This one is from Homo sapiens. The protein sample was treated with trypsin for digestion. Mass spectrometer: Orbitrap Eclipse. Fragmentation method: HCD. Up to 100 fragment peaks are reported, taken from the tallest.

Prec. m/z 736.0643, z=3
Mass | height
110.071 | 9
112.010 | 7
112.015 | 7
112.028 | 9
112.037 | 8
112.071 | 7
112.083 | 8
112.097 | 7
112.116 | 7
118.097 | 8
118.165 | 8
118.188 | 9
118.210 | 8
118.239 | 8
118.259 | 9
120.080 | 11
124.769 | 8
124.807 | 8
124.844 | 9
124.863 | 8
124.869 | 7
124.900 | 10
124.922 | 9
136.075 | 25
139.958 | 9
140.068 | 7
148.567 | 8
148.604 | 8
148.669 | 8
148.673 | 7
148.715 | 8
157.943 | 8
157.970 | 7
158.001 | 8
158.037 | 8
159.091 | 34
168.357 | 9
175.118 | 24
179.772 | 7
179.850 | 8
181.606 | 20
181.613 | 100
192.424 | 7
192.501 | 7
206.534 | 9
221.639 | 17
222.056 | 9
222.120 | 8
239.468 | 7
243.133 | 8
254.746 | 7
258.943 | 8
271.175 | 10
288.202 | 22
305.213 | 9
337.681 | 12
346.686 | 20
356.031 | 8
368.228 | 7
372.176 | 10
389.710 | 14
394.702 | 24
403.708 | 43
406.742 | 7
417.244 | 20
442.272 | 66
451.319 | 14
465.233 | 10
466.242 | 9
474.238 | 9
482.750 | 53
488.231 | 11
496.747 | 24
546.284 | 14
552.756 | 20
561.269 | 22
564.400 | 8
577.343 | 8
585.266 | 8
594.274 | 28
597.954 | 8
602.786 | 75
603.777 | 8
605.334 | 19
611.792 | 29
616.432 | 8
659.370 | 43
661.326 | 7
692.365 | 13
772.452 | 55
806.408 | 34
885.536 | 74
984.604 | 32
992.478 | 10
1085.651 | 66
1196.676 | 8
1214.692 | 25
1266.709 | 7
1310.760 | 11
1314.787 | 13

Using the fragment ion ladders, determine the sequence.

Taking the precursor at m/z 736.0643 with its charge of 3+, we get a neutral mass of 2205.171 Da.

Starting from water plus a proton (19.018), the y series reads from the C-terminus:
y1 175.118: +156.100 = R
y2 288.202: +113.084 = L/I
y3 417.244: +129.042 = E
y4 546.284: +129.040 = E
y5 659.370: +113.086 = L/I
y6 772.452: +113.082 = L/I
y7 885.536: +113.084 = L/I
y8 984.604: +99.068 = V
y9 1085.651: +101.047 = T
y10 1214.692: +129.041 = E
Subtracting the last y ion from MH+: 991.49 = an unresolved gap

The b ladder begins at 1.007 (a proton) and is read from the N-terminus:
b1 442.272: +441.265 = H with the terminal +304.21
b2 605.334: +163.062 = Y
b3 692.365: +87.031 = S
b4 806.408: +114.043 = N
b5 992.478: +186.070 = W

The peptide matched here is (tmtpro)-HYSNWETVLILEELR; its mass is calculated as 2205.175 Da. The masses do not tell L from I, so that choice is not read from the ladders.

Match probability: 99%
Peaks accounted for:
602.786 → b7-H2O 2+
885.536 → y7
1085.651 → y9
442.272 → b1
772.452 → y6
403.708 → b4 2+
659.370 → y5
159.091 → imm(W)
806.408 → b4
984.604 → y8
611.792 → b7 2+
1214.692 → y10
136.075 → imm(Y)
394.702 → b4-H2O 2+
175.118 → y1
496.747 → b5 2+
288.202 → y2
561.269 → b6 2+
552.756 → b6-NH3 2+
346.686 → b3 2+
417.244 → y3
605.334 → b2
221.639 → b1 2+
546.284 → y4
692.365 → b3
337.681 → b3-H2O 2+
488.231 → b5-NH3 2+
271.175 → y2-NH3
372.176 → internal LEE
992.478 → b5
110.071 → imm(H)
305.213 → cleaved tag
243.133 → internal LE
1196.676 → y10-H2O
577.343 → a2
661.326 → b8 2+